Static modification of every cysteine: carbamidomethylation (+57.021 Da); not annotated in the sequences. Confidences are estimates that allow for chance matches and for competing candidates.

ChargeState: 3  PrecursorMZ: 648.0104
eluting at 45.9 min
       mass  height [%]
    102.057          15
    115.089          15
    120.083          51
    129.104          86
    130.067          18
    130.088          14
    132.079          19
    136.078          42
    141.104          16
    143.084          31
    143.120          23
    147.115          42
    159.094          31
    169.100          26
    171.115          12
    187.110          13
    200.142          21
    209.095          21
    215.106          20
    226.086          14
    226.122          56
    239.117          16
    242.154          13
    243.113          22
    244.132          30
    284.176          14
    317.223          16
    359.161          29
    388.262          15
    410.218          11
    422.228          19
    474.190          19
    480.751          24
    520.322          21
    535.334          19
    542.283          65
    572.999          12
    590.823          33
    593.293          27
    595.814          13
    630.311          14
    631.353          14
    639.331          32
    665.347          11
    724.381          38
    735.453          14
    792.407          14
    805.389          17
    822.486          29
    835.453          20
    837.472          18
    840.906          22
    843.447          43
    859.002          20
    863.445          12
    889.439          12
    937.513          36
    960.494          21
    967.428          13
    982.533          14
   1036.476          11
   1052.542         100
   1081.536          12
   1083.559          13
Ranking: {"TAHLAGNIGFPAAGVAM(+15.99)EAK": "fairly high"}
Elemental formula: C85H136N24O26S; Matched intensity: 25%; Backbone bonds with an ion: 6 of 19; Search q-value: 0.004; From protein: UDP-N-acetylmuramoylalanine--D-glutamate ligase (murD, A0A1D2LHU6); Residues: 140-159; Organism: Brochothrix thermosphacta; Stretches of unproven order: T1-N7, I8-G9, A13-A19
Fragment ions: 147.12 is y1+, 792.41 is y8+, 863.45 is y9+, 960.49 is y10+, 480.75 is y10++, 639.33 is y13++, 665.35 is b7+, 835.45 is b9+, 982.53 is b10+, 129.10 is y1-H2O+, 130.09 is y1-NH3+, 200.14 is y2-H2O+, 889.44 is b19-H2O++, 102.06 is imm(E), 120.08 is imm(F)
Probably co-isolated: DKDDSSIFAGIK, charge 2, m/z 648.34; its peaks: 244.13 is b2+, 317.22 is y3+, 359.16 is b3+, 388.26 is y4+, 474.19 is b4+, 535.33 is y5+, 735.45 is y7+, 822.49 is y8+, 937.51 is y9+, 1036.48 is b10+, 1052.54 is y10+

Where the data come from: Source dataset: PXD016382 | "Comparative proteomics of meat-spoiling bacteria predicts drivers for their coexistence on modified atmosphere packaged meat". The protease used was trypsin. Peptides were fragmented with HCD and the spectra were recorded on Q Exactive HF-X.